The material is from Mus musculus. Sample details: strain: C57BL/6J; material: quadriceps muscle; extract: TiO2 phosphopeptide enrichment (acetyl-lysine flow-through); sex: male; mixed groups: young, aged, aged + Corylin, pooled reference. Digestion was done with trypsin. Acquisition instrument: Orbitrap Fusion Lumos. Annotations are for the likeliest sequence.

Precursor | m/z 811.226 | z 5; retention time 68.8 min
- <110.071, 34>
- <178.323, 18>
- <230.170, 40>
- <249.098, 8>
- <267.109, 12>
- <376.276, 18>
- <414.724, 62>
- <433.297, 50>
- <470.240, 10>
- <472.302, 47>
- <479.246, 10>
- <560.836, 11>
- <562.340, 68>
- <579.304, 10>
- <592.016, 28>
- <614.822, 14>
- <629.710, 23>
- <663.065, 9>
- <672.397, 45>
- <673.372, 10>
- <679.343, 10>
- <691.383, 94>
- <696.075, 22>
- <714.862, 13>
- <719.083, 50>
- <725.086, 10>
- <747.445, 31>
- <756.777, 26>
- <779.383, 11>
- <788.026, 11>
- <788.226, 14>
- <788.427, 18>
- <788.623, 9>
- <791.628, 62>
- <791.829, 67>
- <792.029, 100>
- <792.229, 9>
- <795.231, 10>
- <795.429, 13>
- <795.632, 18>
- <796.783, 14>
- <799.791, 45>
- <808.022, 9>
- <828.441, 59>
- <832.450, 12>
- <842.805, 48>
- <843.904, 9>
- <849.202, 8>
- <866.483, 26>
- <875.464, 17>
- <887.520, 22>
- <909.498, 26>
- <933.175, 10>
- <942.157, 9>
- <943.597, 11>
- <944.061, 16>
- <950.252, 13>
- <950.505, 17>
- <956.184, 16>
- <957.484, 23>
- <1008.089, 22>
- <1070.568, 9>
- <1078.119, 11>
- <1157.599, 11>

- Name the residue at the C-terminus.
  Lysine (K).

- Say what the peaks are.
    110.071 imm. H
  230.170 intact tag
  249.098 int(EH-H2O)
  267.109 int(EH)
  376.276 y1
  414.724 y5++
  433.297 y2
  470.240 y6-H2O++
  472.302 b4++
  479.246 y6++
  562.340 y3
  579.304 y8++
  592.016 b9+++
  614.822 y9++
  629.710 b10+++
  672.397 b11+++
  673.372 y4-H2O
  679.343 y10++
  691.383 y4
  696.075 b12+++
  714.862 y11++
  779.383 y12++
  791.628 parent-H3PO4^5
  791.829 parent-H3PO4^5 M+1
  792.029 parent-H3PO4^5 M+2
  792.229 parent-H3PO4^5 M+3
  828.441 y5
  832.450 b15+++
  843.904 y13++
  875.464 b16+++
  887.520 b9++
  942.157 b18+++
  943.597 b4
  944.061 b10++
  957.484 y6
  1008.089 b11++
  1070.568 y7
  1078.119 b13-H3PO4++
  1157.599 y8

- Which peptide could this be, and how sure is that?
  [TMT6plex]-K[TMT6plex]QIDQEK[TMT6plex]SELQAS[Phospho]LEEAEASLEHEEGK[TMT6plex] (prob. 99%)